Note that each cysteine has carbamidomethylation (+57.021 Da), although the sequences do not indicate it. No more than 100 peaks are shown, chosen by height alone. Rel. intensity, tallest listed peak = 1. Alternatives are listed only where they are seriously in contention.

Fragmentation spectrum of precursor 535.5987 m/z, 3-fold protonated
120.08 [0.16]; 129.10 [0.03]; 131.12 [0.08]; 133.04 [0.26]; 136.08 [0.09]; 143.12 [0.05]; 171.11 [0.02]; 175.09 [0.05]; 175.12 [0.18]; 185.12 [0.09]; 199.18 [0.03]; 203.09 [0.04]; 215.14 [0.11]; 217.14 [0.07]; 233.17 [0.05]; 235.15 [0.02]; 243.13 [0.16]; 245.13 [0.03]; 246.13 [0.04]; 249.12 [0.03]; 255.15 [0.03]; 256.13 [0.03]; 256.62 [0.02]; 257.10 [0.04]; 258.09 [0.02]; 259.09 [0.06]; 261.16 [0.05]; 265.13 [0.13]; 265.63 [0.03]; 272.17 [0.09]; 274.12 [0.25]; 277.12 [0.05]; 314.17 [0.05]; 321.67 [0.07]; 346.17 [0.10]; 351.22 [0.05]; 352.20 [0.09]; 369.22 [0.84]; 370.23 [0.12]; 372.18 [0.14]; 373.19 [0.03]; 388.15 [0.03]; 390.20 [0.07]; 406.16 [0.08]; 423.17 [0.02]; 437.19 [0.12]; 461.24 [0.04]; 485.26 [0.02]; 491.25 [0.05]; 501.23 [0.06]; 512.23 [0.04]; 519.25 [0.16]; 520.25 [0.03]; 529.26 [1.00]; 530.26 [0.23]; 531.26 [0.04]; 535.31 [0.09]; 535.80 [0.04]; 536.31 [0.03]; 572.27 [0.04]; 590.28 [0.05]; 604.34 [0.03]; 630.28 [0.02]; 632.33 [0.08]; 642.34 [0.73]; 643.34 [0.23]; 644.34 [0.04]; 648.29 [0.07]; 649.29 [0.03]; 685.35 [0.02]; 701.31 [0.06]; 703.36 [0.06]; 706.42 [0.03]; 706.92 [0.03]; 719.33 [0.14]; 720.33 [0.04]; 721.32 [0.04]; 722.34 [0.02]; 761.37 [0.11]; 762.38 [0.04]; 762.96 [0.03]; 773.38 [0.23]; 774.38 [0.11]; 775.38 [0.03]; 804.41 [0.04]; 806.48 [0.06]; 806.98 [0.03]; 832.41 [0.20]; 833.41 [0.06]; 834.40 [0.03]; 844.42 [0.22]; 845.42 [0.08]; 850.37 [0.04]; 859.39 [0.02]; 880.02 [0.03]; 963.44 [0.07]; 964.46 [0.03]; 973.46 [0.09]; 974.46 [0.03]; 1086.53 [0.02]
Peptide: IEEFLEAMLCPPR
Est. probability: 0.99
Could also be: none in contention
Mods: only the fixed ones | Molecular formula: C71H113N17O21S2 | Theoretical neutral mass: 1603.7738 Da | Precursor error: +0.3 ppm | Matched intensity: 81% | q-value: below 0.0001 | Source protein: Chloride intracellular channel protein 1 (Clic1, Q9Z1Q5) | Protein's organism: Mus musculus | Order not fixed by the main ion series: I1-E2
Peak labels: 120.08 [imm F] | 133.04 [imm C(cam)] | 175.09 [int. AM-CO] | 175.12 [y1] | 185.12 [y3++] | 203.09 [int. AM] | 215.14 [a2] | 217.14 [int. ML-CO] | 233.17 [int. FL-CO] | 243.13 [b2] | 245.13 [int. ML] | 246.13 [int. LC-CO] | 249.12 [int. EF-CO] | 255.15 [y2-NH3] | 256.62 [y4-NH3++] | 258.09 [int. CP] | 259.09 [int. EE] | 261.16 [int. FL] | 265.13 [y4++] | 265.63 [y4++ 13C] | 272.17 [y2] | 274.12 [int. LC] | 277.12 [int. EF] | 314.17 [int. LEA] | 321.67 [y5++] | 351.22 [y3-H2O] | 352.20 [y3-NH3] | 369.22 [y3] | 370.23 [y3 13C] | 372.18 [b3] | 388.15 [int. EEF-H2O] | 390.20 [int. EFL] | 406.16 [int. EEF] | 461.24 [int. FLEA] | 491.25 [a4] | 501.23 [b4-H2O] | 512.23 [y4-NH3] | 519.25 [b4] | 520.25 [b4 13C] | 529.26 [y4] | 530.26 [y4 13C] | 531.26 [y4 13C2] | 604.34 [a5] | 632.33 [b5] | 642.34 [y5] | 643.34 [y5 13C] | 644.34 [y5 13C2] | 761.37 [b6] | 762.38 [b6 13C] | 773.38 [y6] | 774.38 [y6 13C] | 804.41 [a7] | 832.41 [b7] | 833.41 [b7 13C] | 834.40 [b7 13C2] | 844.42 [y7] | 845.42 [y7 13C] | 963.44 [b8] | 964.46 [b8 13C] | 973.46 [y8] | 974.46 [y8 13C]

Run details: The specimen is from Mus musculus. The study asks how loss of TNFα in muscle affects myoblast differentiation and which proteins in the TNFα pathway change. Primary myoblasts from floxed control and TNFα conditional knockout mice were differentiated for 2 days, and their nuclear and cytoplasmic proteins were profiled separately. The sample: material: primary myoblasts; genotype: floxed control (Tnf flox); time: 2 days differentiation; extract: cytoplasmic protein fraction. Proteins were cut into peptides with trypsin. Instrument: Orbitrap Exploris 480; fragmentation: HCD.